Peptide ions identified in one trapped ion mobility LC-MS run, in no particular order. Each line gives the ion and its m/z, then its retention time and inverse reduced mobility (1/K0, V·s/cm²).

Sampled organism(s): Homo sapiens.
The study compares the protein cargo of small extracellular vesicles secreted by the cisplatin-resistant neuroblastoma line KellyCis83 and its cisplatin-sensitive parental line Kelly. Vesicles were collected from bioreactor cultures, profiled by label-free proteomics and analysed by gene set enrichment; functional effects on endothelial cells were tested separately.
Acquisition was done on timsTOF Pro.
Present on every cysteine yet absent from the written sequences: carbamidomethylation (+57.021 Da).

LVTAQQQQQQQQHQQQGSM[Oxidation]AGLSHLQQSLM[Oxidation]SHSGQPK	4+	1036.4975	20.4	1.129
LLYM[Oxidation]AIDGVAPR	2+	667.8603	33.5	0.966
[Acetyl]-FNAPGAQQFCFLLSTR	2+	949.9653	55.3	1.128
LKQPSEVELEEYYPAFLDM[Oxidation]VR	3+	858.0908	46.7	0.962
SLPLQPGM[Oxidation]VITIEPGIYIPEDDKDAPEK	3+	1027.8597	47.3	1.035
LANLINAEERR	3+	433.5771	19.1	0.760
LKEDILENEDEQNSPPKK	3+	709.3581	16.7	0.935
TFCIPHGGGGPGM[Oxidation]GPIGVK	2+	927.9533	27.5	1.118
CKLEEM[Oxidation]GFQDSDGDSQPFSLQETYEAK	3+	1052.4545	33.8	1.013
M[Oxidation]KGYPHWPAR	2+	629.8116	12.7	0.910
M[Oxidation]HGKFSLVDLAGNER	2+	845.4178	33.7	1.071
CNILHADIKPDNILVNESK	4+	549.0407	32.0	0.874
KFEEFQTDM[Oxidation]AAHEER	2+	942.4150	14.6	1.075
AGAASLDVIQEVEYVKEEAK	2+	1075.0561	42.0	1.270
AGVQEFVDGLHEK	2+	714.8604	28.3	1.023
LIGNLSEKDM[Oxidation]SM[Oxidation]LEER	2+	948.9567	22.4	1.150
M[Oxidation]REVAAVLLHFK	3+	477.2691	28.2	0.804
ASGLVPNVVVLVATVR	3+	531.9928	54.2	0.814
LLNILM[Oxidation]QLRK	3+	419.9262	35.5	0.733
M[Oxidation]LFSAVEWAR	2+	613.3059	38.5	0.907
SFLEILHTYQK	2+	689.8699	37.0	1.016
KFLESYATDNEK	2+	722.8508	17.4	1.010
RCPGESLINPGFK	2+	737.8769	24.5	0.993
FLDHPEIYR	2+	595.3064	23.3	0.921
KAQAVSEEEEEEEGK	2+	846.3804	9.7	1.048
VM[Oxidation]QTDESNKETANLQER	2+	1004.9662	11.2	1.121
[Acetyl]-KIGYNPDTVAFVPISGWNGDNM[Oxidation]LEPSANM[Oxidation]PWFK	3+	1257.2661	54.2	1.118
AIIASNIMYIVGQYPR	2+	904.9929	50.5	1.210
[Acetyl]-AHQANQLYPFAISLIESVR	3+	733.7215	57.3	0.985
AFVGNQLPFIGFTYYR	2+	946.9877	53.6	1.131
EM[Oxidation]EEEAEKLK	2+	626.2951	9.9	0.924
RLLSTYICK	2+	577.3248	20.3	0.916
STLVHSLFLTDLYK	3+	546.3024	43.1	0.830
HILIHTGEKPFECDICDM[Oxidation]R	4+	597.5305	23.3	0.897
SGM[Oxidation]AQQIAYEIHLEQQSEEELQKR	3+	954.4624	32.7	1.112
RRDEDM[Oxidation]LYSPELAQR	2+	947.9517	19.2	1.093
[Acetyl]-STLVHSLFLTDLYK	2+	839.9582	49.4	1.112
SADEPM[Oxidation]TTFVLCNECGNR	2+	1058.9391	29.0	1.161
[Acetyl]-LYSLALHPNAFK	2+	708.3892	40.4	1.033
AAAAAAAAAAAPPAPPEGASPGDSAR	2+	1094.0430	22.5	1.202
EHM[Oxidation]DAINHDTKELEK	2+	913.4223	10.0	1.073
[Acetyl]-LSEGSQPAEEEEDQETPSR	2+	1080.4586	19.3	1.140
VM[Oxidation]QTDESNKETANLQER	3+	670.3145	11.2	0.833
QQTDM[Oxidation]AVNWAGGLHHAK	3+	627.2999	17.3	0.908
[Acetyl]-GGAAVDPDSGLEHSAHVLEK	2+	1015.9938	24.5	1.246
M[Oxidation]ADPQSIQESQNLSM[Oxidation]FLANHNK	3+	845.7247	32.8	0.985
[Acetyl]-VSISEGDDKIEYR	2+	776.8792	24.8	1.080
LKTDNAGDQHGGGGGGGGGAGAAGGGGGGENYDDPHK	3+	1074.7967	9.7	0.997
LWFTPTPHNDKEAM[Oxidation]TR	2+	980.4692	22.3	1.148
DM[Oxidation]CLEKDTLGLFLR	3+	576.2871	45.0	0.844
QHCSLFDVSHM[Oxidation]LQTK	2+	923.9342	25.1	1.184
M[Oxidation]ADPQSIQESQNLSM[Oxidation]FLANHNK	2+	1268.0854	32.8	1.275
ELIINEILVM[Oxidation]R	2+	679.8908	46.6	0.973
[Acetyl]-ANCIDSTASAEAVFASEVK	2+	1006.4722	40.6	1.293
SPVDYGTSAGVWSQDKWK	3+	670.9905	30.9	0.941
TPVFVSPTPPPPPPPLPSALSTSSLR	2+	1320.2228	47.7	1.377
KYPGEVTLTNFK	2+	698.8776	25.9	0.984
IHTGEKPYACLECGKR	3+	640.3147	11.6	0.926
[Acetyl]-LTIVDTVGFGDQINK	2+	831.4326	50.0	1.058
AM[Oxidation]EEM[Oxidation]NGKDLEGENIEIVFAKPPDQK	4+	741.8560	32.3	0.964
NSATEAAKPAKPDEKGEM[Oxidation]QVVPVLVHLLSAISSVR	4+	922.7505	53.4	1.085
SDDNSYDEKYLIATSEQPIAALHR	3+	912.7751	36.9	1.101
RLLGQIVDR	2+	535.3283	20.3	0.876